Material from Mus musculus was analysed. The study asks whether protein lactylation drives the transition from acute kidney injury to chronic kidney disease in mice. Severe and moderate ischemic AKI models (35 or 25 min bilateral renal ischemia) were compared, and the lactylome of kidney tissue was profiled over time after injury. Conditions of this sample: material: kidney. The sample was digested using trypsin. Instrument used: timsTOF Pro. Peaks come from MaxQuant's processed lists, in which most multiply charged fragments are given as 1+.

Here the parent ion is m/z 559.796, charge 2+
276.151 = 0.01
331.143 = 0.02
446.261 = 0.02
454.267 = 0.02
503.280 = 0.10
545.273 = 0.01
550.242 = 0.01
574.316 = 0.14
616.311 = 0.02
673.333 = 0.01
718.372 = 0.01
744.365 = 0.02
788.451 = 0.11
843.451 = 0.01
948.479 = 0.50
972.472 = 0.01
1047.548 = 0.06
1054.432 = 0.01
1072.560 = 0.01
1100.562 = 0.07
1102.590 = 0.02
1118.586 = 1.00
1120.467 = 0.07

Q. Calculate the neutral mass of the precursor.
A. 1117.577 Da, found by subtracting 1.00728 from the m/z and multiplying the difference by 2.

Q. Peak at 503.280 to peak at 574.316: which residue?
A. For a gap of 71.036, the match is alanine (A), with residue mass 71.037.

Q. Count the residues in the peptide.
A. Length: 10 residues.

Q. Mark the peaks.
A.
1118.59,precursor+
948.48,y8+
574.32,y6+
788.45,y7+
503.28,y5+
1047.55,y9+
446.26,y4+
331.14,b3+
616.31,b5+
744.37,b7+
673.33,b6+
972.47,b9+
545.27,b4+
843.45,b8+
276.15,y2+

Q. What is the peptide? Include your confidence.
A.
1) AVC(cam)K(hib)AGAVEK [90%]

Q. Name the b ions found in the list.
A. b3, b4, b5, b6, b7, b8 and b9.

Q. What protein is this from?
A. Alpha-enolase (Eno1, P17182), residues 117 to 126 (other genes whose proteins hold it: 1).